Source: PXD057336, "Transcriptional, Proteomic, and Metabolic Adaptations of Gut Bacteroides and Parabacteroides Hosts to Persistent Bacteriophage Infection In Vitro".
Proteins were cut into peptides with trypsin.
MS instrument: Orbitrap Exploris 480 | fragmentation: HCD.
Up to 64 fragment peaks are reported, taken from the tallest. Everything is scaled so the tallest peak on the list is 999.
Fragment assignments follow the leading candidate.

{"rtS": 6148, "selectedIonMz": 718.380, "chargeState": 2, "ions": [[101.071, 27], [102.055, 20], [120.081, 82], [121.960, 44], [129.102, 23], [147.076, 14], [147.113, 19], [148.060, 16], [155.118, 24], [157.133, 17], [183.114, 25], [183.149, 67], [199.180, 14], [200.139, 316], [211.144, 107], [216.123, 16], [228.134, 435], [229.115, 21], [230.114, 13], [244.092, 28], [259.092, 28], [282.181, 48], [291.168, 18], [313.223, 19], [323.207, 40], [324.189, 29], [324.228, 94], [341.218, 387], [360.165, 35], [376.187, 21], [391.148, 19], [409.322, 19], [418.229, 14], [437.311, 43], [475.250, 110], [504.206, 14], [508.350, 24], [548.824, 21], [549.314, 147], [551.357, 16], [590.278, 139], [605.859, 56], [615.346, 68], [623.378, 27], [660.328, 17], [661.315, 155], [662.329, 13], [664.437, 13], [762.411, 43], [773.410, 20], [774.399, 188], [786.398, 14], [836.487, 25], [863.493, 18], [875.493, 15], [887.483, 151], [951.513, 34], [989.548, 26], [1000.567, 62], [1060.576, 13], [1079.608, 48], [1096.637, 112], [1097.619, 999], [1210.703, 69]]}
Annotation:
ion	m/z
y1	147.113
y3	291.168
y6	615.346
y7	762.411
y8	875.493
y9	989.548
y10	1060.576
b2	229.115
b3	376.187
y1-H2O	129.102
immonium Q	101.071
immonium F	120.081
Candidates, best first:
#1 IDFANLFPQVSGK (confidence 90%)
Mods: none
Formula: C67H102N16O19
Monoisotopic mass: 1434.7507 Da
Intensity explained: 8%
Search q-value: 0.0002
Residues whose order the peaks leave open: I1-D2, P8-V10, S11-G12